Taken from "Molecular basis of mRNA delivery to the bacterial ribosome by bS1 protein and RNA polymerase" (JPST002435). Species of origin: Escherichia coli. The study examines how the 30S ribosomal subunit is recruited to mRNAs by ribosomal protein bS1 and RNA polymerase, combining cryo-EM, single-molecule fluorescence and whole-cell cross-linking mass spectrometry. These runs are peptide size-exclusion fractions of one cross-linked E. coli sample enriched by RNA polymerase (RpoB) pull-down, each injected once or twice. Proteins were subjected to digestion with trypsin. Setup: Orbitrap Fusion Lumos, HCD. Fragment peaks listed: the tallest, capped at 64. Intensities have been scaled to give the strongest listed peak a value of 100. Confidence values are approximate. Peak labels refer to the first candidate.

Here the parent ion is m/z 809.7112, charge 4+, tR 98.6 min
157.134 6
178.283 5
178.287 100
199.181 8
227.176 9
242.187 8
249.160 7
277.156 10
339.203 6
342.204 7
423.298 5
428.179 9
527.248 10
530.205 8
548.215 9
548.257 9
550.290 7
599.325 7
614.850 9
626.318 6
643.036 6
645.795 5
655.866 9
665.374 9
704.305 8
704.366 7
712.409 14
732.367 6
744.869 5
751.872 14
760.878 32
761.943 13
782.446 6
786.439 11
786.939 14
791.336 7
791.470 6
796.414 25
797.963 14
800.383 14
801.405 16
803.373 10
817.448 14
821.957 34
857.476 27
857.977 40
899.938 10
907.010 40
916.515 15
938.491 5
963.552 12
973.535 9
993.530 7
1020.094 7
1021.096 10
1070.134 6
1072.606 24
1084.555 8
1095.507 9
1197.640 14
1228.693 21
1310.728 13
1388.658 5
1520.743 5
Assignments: no assignments
Top hit: unknown